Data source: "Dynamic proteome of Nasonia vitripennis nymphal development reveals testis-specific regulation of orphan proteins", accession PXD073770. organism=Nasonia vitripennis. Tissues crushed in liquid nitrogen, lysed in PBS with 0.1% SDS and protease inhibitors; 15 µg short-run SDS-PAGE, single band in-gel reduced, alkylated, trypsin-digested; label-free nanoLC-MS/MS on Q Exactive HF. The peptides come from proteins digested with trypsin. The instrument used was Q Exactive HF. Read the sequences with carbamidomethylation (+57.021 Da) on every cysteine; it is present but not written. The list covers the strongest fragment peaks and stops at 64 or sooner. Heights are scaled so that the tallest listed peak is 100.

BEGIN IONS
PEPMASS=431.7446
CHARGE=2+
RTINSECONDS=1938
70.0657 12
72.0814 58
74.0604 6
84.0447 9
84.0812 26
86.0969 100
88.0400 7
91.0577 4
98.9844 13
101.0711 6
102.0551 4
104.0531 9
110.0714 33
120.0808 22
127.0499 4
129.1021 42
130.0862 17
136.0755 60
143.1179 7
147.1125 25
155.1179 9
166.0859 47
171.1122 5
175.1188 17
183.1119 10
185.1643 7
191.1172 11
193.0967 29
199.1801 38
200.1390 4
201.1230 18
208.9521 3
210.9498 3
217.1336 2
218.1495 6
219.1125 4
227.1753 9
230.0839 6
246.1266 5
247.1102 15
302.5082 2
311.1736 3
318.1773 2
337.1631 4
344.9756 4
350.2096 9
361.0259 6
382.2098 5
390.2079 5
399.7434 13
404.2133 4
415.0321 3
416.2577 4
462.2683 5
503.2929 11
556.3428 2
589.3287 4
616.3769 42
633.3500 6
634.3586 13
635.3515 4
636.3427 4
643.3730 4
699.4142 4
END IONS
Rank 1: VM[Oxidation]LLTNR (prob. 0.75) or something else (prob. 0.25)
Measured neutral mass: 861.475 Da
Peak labels: 175.1188 is y1, 390.2079 is y3, 503.2929 is y4, 616.3769 is y5, 382.2098 is y6 2+, 247.1102 is b2, 699.4142 is y6-CH4SO, 350.2096 is y6-CH4SO 2+, 183.1119 is b2-CH4SO, 399.7434 is precursor-CH4SO 2+, 72.0814 is V immonium, 74.0604 is T immonium, 86.0969 is L/I immonium, 104.0531 is M immonium